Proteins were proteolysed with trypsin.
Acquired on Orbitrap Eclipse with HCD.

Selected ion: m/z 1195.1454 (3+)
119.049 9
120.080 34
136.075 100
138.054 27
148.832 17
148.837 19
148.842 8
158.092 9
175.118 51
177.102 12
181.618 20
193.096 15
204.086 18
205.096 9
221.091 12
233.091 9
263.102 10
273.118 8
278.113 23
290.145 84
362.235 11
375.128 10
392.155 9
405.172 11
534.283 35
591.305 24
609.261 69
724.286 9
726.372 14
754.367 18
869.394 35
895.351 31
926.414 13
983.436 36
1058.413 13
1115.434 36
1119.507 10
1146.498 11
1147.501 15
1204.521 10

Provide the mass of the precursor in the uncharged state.
3582.414 Da, obtained as 3 × (m/z − 1.00728).

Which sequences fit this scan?
[TMTpro]-GGDGYDGGYGGFDDYGGYNNYGYGNDGFDDR
Confidence: confident

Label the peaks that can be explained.
120.080: immonium F; 136.075: immonium Y; 158.092: y1-NH3; 175.118: y1; 177.102: internal GF-CO; 193.096: internal GY-CO; 205.096: internal GF; 221.091: internal GY; 263.102: internal FD; 273.118: y2-NH3; 278.113: internal YN; 290.145: y2; 362.235: b1; 392.155: internal YNN; 405.172: y3; 534.283: b3; 591.305: b4; 609.261: y5; 724.286: y6; 726.372: a5; 754.367: b5; 869.394: b6; 895.351: y8; 926.414: b7; 983.436: b8; 1058.413: y9; 1115.434: y10; 1146.498: b9

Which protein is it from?
Heterogeneous nuclear ribonucleoprotein H3 (HNRNPH3, P31942), residues 139 to 169.

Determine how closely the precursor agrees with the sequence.
The deviation from the calculated m/z of 1195.1441 is +1.1 ppm.